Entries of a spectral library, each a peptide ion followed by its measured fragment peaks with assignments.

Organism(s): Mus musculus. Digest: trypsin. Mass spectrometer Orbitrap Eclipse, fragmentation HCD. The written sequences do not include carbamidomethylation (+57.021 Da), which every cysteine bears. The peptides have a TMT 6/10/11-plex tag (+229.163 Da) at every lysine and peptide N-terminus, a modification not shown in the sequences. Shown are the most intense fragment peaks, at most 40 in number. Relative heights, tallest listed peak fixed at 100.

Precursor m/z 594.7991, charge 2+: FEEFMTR
m/z 110.071, Int. 53
m/z 116.071, Int. 9
m/z 120.081, Int. 55 <immonium F>
m/z 136.076, Int. 14
m/z 158.092, Int. 21 <y1-NH3>
m/z 175.119, Int. 71 <y1>
m/z 188.159, Int. 10
m/z 230.170, Int. 76 <intact tag>
m/z 248.181, Int. 15
m/z 259.092, Int. 15 <int(EE)>
m/z 259.140, Int. 25 <y2-NH3>
m/z 276.167, Int. 9 <y2>
m/z 277.118, Int. 11 <int(EF)>
m/z 349.243, Int. 13 <a1>
m/z 359.213, Int. 13
m/z 376.275, Int. 17
m/z 377.238, Int. 20 <b1>
m/z 390.180, Int. 10 <y3-NH3>
m/z 406.161, Int. 16 <int(EEF)>
m/z 472.297, Int. 17
m/z 478.286, Int. 11 <a2>
m/z 489.359, Int. 8
m/z 506.281, Int. 35 <b2>
m/z 545.854, Int. 10
m/z 554.275, Int. 28 <y4>
m/z 585.380, Int. 18
m/z 607.328, Int. 25 <a3>
m/z 635.323, Int. 100 <b3>
m/z 683.317, Int. 24 <y5>
m/z 754.396, Int. 28 <a4>
m/z 782.391, Int. 67 <b4>
m/z 812.359, Int. 18 <y6>
m/z 885.435, Int. 8 <a5>
m/z 913.431, Int. 20 <b5>
m/z 959.427, Int. 17
m/z 1013.439, Int. 13
m/z 1016.448, Int. 14
m/z 1030.464, Int. 32
m/z 1031.463, Int. 43
m/z 1033.474, Int. 38
Reliability: 0.99

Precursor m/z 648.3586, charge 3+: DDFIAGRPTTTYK
m/z 115.087, Int. 9
m/z 120.081, Int. 13 <immonium F>
m/z 171.113, Int. 10
m/z 181.576, Int. 9
m/z 188.159, Int. 14
m/z 197.103, Int. 10
m/z 230.170, Int. 91 <intact tag>
m/z 268.140, Int. 11
m/z 273.212, Int. 13
m/z 345.197, Int. 27 <b1>
m/z 376.276, Int. 48 <y1>
m/z 388.239, Int. 12
m/z 460.224, Int. 100 <b2>
m/z 502.771, Int. 13 <b7(2+)>
m/z 539.339, Int. 25 <y2>
m/z 579.297, Int. 13 <a3>
m/z 607.292, Int. 67 <b3>
m/z 640.386, Int. 24 <y3>
m/z 692.381, Int. 14 <a4>
m/z 720.376, Int. 45 <b4>
m/z 741.434, Int. 19 <y4>
m/z 742.927, Int. 17
m/z 791.414, Int. 21 <b5>
m/z 800.441, Int. 12
m/z 842.481, Int. 11 <y5>
m/z 848.437, Int. 10 <b6>
m/z 865.460, Int. 16
m/z 893.472, Int. 22
m/z 893.973, Int. 34
m/z 939.533, Int. 34 <y6>
m/z 987.508, Int. 14 <b7-NH3>
m/z 988.510, Int. 14 <b7-NH3 M+1>
m/z 1326.717, Int. 9
m/z 1327.719, Int. 10
m/z 1329.728, Int. 9
m/z 1627.809, Int. 10
m/z 1628.808, Int. 11
m/z 1629.808, Int. 13
m/z 1633.829, Int. 9
m/z 1635.822, Int. 10
Reliability: 0.99

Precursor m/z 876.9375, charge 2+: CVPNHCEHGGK
m/z 110.071, Int. 19 <immonium H>
m/z 173.149, Int. 11
m/z 175.156, Int. 6
m/z 176.160, Int. 8
m/z 181.572, Int. 14
m/z 186.153, Int. 8
m/z 188.159, Int. 7
m/z 230.170, Int. 100 <intact tag>
m/z 247.196, Int. 9
m/z 252.109, Int. 7
m/z 309.131, Int. 6
m/z 330.234, Int. 29
m/z 358.228, Int. 59
m/z 362.206, Int. 13 <a1>
m/z 376.275, Int. 28 <y1>
m/z 390.200, Int. 33 <b1>
m/z 443.317, Int. 14
m/z 461.273, Int. 13 <a2>
m/z 471.312, Int. 31
m/z 489.269, Int. 11 <b2>
m/z 490.318, Int. 11 <y3>
m/z 505.318, Int. 10
m/z 554.349, Int. 25
m/z 592.350, Int. 9
m/z 627.377, Int. 8 <y4>
m/z 637.398, Int. 9
m/z 663.413, Int. 7
m/z 689.402, Int. 71
m/z 805.450, Int. 9
m/z 845.469, Int. 18
m/z 863.474, Int. 6
m/z 884.484, Int. 9
m/z 937.492, Int. 6
m/z 938.496, Int. 7
m/z 971.537, Int. 9
m/z 972.537, Int. 12
m/z 999.530, Int. 10
m/z 1136.587, Int. 6
m/z 1532.803, Int. 9
m/z 1534.810, Int. 11
Reliability: 0.99

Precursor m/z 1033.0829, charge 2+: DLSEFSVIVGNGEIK
m/z 110.071, Int. 15
m/z 120.081, Int. 12 <immonium F>
m/z 136.076, Int. 6
m/z 173.150, Int. 6
m/z 175.119, Int. 8
m/z 176.160, Int. 8
m/z 181.574, Int. 16
m/z 186.153, Int. 5
m/z 188.159, Int. 8
m/z 230.170, Int. 100 <intact tag>
m/z 248.181, Int. 10
m/z 273.212, Int. 14
m/z 343.254, Int. 6
m/z 345.197, Int. 61 <b1>
m/z 358.229, Int. 7
m/z 376.276, Int. 54 <y1>
m/z 430.286, Int. 13 <a2>
m/z 442.323, Int. 5
m/z 458.281, Int. 19 <b2>
m/z 489.359, Int. 20 <y2>
m/z 517.318, Int. 7 <a3>
m/z 545.313, Int. 21 <b3>
m/z 562.319, Int. 8
m/z 646.360, Int. 14 <a4>
m/z 674.355, Int. 40 <b4>
m/z 675.422, Int. 8 <y4>
m/z 793.429, Int. 10 <a5>
m/z 821.423, Int. 23 <b5>
m/z 846.487, Int. 18 <y6>
m/z 880.460, Int. 8 <a6>
m/z 890.445, Int. 20 <b6-H2O>
m/z 908.455, Int. 32 <b6>
m/z 945.555, Int. 13 <y7>
m/z 979.528, Int. 6 <a7>
m/z 989.513, Int. 14 <b7-H2O>
m/z 990.515, Int. 15 <b7-H2O M+1>
m/z 1007.524, Int. 17 <b7>
m/z 1059.642, Int. 7
m/z 1120.607, Int. 14 <b8>
m/z 1121.610, Int. 14 <b8 M+1>
Reliability: 0.99